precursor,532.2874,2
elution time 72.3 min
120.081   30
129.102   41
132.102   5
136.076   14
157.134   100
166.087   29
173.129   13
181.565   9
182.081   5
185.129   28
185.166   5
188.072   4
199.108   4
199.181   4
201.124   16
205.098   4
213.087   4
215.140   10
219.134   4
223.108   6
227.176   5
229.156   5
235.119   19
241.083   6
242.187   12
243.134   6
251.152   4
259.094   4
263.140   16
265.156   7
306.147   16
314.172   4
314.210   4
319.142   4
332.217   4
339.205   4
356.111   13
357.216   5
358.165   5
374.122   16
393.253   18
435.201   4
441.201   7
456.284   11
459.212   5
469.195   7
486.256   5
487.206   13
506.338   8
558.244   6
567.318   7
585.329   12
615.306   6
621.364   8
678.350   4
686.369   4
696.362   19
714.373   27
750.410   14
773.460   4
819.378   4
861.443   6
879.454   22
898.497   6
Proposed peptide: ALEEDLKVF (0.99)
Elemental formula: C49H78N10O16
Mass error: +0.5 ppm
Backbone bonds with an ion: 7 of 8
Taxon: Homo sapiens
Explained peaks: a2 = 157.13, immonium F = 120.08, y1 = 166.09, b2 = 185.13, y7 = 879.45, y3 = 393.25, int EED = 374.12, y6 = 750.41, int EED-H2O = 356.11, int LEED = 487.21, int DLKV = 456.28, y4 = 506.34, y5 = 621.36, y2 = 265.16, b5 = 558.24, y7-H2O = 861.44, b8 = 898.50, int EDLK = 486.26, int EDL = 358.17, int DLK = 357.22, b3 = 314.17

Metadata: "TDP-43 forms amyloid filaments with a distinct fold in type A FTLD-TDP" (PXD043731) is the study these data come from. Origin (species): Homo sapiens. The study determines cryo-EM structures of assembled TDP-43 filaments from prefrontal cortex of individuals with type A FTLD-TDP. Mass spectrometry of the sarkosyl-insoluble, pronase-treated filament fraction was used to identify post-translational modifications of assembled TDP-43. The two runs are STAGE-tip fractions of chymotryptic digests; there is no control group. The peptides come from proteins digested with chymotrypsin. MS2 spectra: HCD, acquired on Orbitrap Eclipse.